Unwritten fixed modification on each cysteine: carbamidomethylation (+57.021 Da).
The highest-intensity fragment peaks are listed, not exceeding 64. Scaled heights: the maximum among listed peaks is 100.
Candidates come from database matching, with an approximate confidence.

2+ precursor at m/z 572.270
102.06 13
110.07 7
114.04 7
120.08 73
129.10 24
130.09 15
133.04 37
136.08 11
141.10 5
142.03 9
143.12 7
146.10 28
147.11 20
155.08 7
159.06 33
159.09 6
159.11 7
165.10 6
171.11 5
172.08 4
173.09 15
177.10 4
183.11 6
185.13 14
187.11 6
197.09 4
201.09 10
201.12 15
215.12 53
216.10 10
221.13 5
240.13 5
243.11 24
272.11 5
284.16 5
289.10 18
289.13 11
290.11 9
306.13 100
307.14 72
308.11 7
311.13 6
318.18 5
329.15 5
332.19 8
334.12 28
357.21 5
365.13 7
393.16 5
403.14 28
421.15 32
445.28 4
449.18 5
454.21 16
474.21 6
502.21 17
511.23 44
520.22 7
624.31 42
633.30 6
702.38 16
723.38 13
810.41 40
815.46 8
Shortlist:
#1 (+26)-CFSVLGFCK (confidence 0.90)
Modifications: an acetaldehyde adduct on the N-terminus; Bonds covered: 7 of 8; From protein: X-ray repair cross-complementing protein 5 (XRCC5, P13010); Position in protein: 339-347; Order not fixed by the main ion series: C1-F2
Fragment ions: 306.13 is a2+, 120.08 is imm F, 307.14 is y2+, 511.23 is y4+, 624.31 is y5+, 810.41 is y7+, 133.04 is imm C(cam), 159.06 is a1+, 421.15 is b3+, 403.14 is b3-H2O+, 334.12 is b2+, 129.10 is y1-H2O+, 147.11 is y1+, 502.21 is b4-H2O+, 454.21 is y3+, 130.09 is y1-NH3+, 723.38 is y6+, 289.13 is y2-H2O+, 290.11 is y2-NH3+, 143.12 is internal-LG-CO, 365.13 is internal-GFC, 520.22 is b4+, 159.11 is internal-SV-CO, 308.11 is internal-FC, 187.11 is internal-SV, 633.30 is b5+, 393.16 is a3+, 318.18 is internal-LGF, 171.11 is internal-LG, 357.21 is internal-SVLG

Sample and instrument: The sample was obtained from Homo sapiens. Conditions of this sample: strain: HEK293T; material: nuclear extract pull-down; extract: mononucleosome pull-down, in-gel digest; bait: H2AK119ub1 mononucleosome and unmodified H2A mononucleosome mixed. Digestion of the proteins employed trypsin. Instrument: Q Exactive; fragmentation: HCD.